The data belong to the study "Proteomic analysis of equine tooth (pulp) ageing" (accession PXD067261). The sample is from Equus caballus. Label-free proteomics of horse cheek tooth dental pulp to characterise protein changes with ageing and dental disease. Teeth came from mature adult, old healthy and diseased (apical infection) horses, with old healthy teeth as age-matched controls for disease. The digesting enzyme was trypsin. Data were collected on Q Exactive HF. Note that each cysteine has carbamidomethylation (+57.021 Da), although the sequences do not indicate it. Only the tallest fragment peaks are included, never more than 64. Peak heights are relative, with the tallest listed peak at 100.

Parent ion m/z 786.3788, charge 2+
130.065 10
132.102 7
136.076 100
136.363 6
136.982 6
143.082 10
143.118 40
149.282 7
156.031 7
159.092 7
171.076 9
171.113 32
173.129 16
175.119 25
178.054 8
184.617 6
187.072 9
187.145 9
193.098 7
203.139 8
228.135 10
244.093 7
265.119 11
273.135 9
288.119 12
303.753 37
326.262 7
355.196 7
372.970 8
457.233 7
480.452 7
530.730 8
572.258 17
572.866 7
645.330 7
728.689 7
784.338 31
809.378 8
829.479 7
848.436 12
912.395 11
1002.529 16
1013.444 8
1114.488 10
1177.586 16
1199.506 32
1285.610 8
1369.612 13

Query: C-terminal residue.
That is alanine (A).

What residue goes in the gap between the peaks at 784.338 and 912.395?
Observed 128.057, residue mass 128.059, matched to glutamine (Q).

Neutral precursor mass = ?
Using (m/z − 1.00728) × 2, the mass is 1570.743 Da.

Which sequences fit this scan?
#1 NWRDPDQTEGLGLA (confidence 0.99)

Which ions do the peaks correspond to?
- imm W, 159.092
- y2, 203.139
- internal GLG, 228.135
- a2, 273.135
- internal TEG, 288.119
- b3, 457.233
- b4, 572.258
- b6, 784.338
- b7, 912.395
- b8, 1013.444
- b10, 1199.506
- b12, 1369.612

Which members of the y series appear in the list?
y2.

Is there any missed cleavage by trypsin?
1, namely after R3.

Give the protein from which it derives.
Gelsolin (GSN, Q28372), residues 344 to 357.

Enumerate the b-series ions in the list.
b3, b4, b6, b7, b8, b10 and b12.